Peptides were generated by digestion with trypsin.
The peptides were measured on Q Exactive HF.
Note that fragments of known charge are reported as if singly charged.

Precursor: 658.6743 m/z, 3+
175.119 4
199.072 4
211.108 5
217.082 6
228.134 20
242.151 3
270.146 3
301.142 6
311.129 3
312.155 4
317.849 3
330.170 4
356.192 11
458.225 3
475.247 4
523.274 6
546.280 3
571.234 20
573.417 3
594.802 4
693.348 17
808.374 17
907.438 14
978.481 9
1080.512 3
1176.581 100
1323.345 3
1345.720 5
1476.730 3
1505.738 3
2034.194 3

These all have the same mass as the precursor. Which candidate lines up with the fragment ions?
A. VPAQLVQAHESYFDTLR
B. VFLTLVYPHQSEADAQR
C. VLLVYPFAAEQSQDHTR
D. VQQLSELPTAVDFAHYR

Choice D (VQQLSELPTAVDFAHYR).

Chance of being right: 99%
Assigned peaks: 175.12 is y1, 199.07 is internal SE-H2O, 211.11 is b2-NH3, 217.08 is internal SE, 228.13 is b2, 242.15 is internal QL, 270.15 is internal PTA, 356.19 is b3, 458.23 is internal QLSE, 475.25 is y3, 546.28 is y4, 693.35 is y5, 808.37 is y6, 907.44 is y7, 978.48 is y8, 1176.58 is y10, 1505.74 is y13